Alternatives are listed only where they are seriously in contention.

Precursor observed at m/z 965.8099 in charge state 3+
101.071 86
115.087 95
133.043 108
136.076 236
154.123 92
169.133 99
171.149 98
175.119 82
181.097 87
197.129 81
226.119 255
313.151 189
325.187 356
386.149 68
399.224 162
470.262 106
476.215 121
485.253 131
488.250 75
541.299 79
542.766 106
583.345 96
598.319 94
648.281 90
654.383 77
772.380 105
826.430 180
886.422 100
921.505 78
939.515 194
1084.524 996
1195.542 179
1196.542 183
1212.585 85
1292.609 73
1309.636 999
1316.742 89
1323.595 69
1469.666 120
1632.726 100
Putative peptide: LDIGLAAGDIPVQYC[+57.0215]PQPTNGMVYFR (99%)
Modifications: carbamidomethylation on C15
Molecular formula: C130H199N33O38S2
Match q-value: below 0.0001
Protein: Presequence protease, mitochondrial (Pitrm1, Q8K411)
Protein positions: 574-599
Order taken from the database: L1-G4, L5-A6, G8-D9, P11-Q13, P18-T19, G21-V23, Y24-F25
Labelled peaks:
y1+	175.119
y3+	485.253
y6+	772.380
y7+	886.422
y9+	1084.524
y9++	542.766
y10+	1212.585
y11+	1309.636
y12+	1469.666
y13+	1632.726
b4+	399.224
b6+	583.345
b7+	654.383
b9+	826.430
b10+	939.515
y11-NH3+	1292.609
b10-H2O+	921.505
int PV-CO	169.133
int PV	197.129
int PQ	226.119
int PTN	313.151
int PVQ	325.187
int C[+57.0215]PQ	386.149
int PVQY	488.250
int PVQYC[+57.0215]	648.281
imm. Q	101.071
imm. C(cam)	133.043
imm. Y	136.076

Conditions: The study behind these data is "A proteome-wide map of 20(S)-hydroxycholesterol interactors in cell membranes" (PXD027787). Source species: Mus musculus. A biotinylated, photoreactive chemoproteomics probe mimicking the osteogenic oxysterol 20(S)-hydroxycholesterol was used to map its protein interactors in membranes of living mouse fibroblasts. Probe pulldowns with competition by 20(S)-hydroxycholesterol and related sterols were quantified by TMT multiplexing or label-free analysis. The protease used was trypsin. Note that fragmentation was by HCD.